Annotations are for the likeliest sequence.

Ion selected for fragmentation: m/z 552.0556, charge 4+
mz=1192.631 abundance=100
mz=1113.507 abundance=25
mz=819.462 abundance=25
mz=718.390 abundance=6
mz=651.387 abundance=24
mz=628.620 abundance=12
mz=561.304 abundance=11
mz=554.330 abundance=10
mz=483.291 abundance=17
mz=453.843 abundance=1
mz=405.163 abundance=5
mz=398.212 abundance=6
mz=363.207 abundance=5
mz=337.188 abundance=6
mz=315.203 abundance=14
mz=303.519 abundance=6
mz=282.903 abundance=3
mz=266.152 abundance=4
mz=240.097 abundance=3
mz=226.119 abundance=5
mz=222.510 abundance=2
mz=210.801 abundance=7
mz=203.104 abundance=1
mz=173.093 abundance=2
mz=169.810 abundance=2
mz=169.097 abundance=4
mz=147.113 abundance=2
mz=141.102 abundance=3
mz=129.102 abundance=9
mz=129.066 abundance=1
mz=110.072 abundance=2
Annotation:
y(1): 147.113
y(3): 315.203
y(5): 483.291
y(6): 554.330
y(7): 651.387
y(9): 819.462
b(11)²⁺: 561.304
b(12): 1192.631
b(12)³⁺: 398.212
y(1)-H2O: 129.102
a(2): 173.093
int. PA-CO: 141.102
int. PA: 169.097
int. PQ: 226.119
int. APP: 266.152
int. AAPP: 337.188
Candidate: AEKPQEKPAAAAPPPAPAPAPAK - 0.90
Mods: none; Mass error: -0.9 ppm; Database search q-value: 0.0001; Source protein: CBM20 domain-containing protein (CHLRE_09g394621v5, A0A2K3DEH1); Position in protein: 1460-1482; Organism: Chlamydomonas reinhardtii; Measured neutral mass: 2204.193 Da

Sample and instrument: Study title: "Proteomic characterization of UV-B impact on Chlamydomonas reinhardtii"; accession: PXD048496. The biological source of the sample is Chlamydomonas reinhardtii. Recorded for this sample: material: cells, membrane-enriched pellet; treatment: control (UV-B blocked); time: 16 h; medium: High Salt Medium. Protease for the digest: trypsin. Note that the instrument was Q Exactive HF.